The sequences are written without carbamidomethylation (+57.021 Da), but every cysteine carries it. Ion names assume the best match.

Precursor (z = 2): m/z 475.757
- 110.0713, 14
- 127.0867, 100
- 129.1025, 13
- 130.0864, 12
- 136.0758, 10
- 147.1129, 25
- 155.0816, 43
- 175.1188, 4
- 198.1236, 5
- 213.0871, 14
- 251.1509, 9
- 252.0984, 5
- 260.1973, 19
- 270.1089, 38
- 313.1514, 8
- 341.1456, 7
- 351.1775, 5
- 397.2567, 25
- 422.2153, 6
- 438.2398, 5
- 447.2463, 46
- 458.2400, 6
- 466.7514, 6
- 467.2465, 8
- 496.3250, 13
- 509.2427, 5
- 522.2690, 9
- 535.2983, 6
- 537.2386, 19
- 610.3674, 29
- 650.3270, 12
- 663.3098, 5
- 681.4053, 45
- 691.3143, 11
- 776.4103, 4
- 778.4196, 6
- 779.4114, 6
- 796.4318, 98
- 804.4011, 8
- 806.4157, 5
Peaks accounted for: y1+ (147.1129); y2+ (260.1973); y3+ (397.2567); y4+ (496.3250); y5+ (610.3674); y6+ (681.4053); y7+ (796.4318); y8++ (447.2463); b2+ (155.0816); b3+ (270.1089); b4+ (341.1456); b7+ (691.3143); b8+ (804.4011); y1-H2O+ (129.1025); y1-NH3+ (130.0864); y7-H2O+ (778.4196); y7-NH3+ (779.4114); y8-H2O++ (438.2398); b3-H2O+ (252.0984); a2+ (127.0867); a4+ (313.1514); a8+ (776.4103); parent-H2O++ (466.7514); parent-NH3++ (467.2465); internal PD (213.0871); internal HL (251.1509); internal NVH (351.1775); internal ANVH (422.2153); Imm-H (110.0713)
Top hit: GPDANVHLK (very strong)
PTMs: none; Monoisotopic mass: 949.4981 Da; Cleavages seen: 8 of 8; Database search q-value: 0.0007; Species: Mus musculus; Precursor neutral mass: 949.499 Da; Termini: one end was not made by the enzyme

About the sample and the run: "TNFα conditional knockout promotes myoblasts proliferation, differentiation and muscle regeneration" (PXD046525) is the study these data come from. The specimen is from Mus musculus. Sample conditions: material: primary myoblasts; genotype: floxed control (Tnf flox); time: 2 days differentiation; extract: nuclear protein fraction. The sample was digested using trypsin. Instrument used: Orbitrap Exploris 480. Fragmentation used: HCD.